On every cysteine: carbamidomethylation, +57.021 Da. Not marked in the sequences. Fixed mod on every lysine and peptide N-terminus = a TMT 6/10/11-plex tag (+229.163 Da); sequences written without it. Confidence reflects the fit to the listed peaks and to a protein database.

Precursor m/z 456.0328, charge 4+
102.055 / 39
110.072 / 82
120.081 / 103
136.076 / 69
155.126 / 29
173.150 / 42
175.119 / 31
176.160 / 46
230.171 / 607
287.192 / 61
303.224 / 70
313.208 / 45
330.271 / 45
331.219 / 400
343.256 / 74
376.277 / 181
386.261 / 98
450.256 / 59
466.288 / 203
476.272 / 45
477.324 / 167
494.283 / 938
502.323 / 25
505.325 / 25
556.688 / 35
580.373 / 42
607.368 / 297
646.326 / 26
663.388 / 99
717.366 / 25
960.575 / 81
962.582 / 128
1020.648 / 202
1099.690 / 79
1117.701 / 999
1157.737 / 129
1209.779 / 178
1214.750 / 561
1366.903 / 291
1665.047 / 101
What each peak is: y1 +K = 376.277, y2 +T = 477.324, y4 +GE = 663.388, y5 +K = 1020.648, y6 +P = 1117.701, y7 +P = 1214.750, b1 +T = 331.219, b2 +Y = 494.283, b3 +I = 607.368, y6-H2O = 1099.690, b2-H2O = 476.272, a1 = 303.224, a2 = 466.288, imm. E = 102.055, imm. Y = 136.076, cleaved tag = 230.171
Peptide: TYIPPKGETK
Assignment confidence: confident, 99%
Elemental formula: C76[13C]12H144N15[15N]3O22
Theoretical neutral mass: 1820.1016 Da
Intensity explained: 73%
Bonds covered: 8 of 9
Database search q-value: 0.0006
Measured neutral mass: 1820.102 Da

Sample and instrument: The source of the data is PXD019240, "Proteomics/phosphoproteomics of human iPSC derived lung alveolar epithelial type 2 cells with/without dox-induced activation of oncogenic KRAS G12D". Species of origin: Homo sapiens. Sample details: strain: iPSC line with NKX2-1 GFP and SFTPC tdTomato reporters; material: iPSC-derived alveolar epithelial type 2 cells; genotype: doxycycline-inducible KRAS G12D in AAVS1; extract: whole proteome; tmt mix: doxycycline vs vehicle. The protein sample was treated with trypsin for digestion. Spectra were acquired on Q Exactive HF-X. These are deconvoluted peaks, so an ion of higher charge, the precursor included, can appear at its 1+ m/z.